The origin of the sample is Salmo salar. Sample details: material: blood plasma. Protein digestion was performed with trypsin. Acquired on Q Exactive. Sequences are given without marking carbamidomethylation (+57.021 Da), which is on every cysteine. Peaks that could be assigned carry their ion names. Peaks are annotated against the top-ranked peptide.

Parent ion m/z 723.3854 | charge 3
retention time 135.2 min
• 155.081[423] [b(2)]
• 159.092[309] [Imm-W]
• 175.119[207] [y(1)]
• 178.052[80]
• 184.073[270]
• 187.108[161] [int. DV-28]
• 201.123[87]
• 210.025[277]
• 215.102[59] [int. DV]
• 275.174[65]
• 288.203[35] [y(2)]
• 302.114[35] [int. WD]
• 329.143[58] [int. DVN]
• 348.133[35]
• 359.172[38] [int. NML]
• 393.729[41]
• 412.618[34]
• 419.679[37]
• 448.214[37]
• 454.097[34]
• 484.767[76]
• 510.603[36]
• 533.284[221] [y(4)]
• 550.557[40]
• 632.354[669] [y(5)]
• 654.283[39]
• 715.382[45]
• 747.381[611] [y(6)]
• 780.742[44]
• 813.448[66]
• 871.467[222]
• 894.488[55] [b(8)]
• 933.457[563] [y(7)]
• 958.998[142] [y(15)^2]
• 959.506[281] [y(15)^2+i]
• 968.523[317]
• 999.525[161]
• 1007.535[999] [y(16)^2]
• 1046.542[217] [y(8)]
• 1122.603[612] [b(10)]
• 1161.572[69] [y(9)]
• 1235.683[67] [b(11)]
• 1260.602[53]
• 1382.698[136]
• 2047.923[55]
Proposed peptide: GPPPLREFLDIWDVNMLR
Confidence in the match: very high
Lower-ranked matches: none
Elemental formula: C100H154N26O26S | Error: +4.4 ppm | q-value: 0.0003